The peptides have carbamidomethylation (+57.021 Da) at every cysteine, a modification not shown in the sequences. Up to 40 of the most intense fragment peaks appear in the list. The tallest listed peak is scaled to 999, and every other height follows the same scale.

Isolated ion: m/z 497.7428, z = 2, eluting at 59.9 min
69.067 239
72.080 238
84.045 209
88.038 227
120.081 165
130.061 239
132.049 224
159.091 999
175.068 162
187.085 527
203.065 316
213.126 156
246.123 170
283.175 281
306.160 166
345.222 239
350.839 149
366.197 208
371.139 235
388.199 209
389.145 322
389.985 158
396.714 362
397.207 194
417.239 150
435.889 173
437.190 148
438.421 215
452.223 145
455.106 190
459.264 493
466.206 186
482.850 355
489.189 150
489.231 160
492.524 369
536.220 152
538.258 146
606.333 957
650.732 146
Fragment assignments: Imm-V = 72.080; a1 = 88.038; Imm-F = 120.081; Imm-W = 159.091; a2 = 175.068; b2 = 203.065; y3 = 345.222; b3-H2O = 371.139; y6-NH3++ = 388.199; b3 = 389.145; y6++ = 396.714; y4 = 459.264; precursor-NH3++ = 489.231; b4 = 536.220; y5 = 606.333
Top candidate: DSWFNAVR
Probability correct: 0.90
Close rivals: none in contention
Mods: none; Molecular formula: C45H63N13O13; Share of listed intensity explained: 50%; Measured neutral mass: 993.471 Da; Order not fixed by the main ion series: D1-S2, A6-R8

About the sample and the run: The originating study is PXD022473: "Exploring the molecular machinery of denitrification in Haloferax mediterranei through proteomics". Sample origin: Haloferax mediterranei ATCC 33500. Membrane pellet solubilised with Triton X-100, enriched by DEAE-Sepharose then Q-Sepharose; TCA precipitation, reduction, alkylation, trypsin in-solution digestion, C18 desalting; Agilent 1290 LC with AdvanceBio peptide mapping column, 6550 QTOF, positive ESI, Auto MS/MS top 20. Recorded for this sample: strain: R-4 (ATCC 33500); material: membrane fraction (detergent micelles); genotype: wild type; treatment: anaerobic with 50 mM nitrate (denitrifying); time: 6 days anaerobic incubation; medium: 20% salt water with 0.5% yeast extract; extract: Triton X-100 solubilised membrane proteins; method: reversed-phase peptide LC, positive ESI QTOF, Auto MS/MS. Digest: trypsin. Fragmentation was done with CID.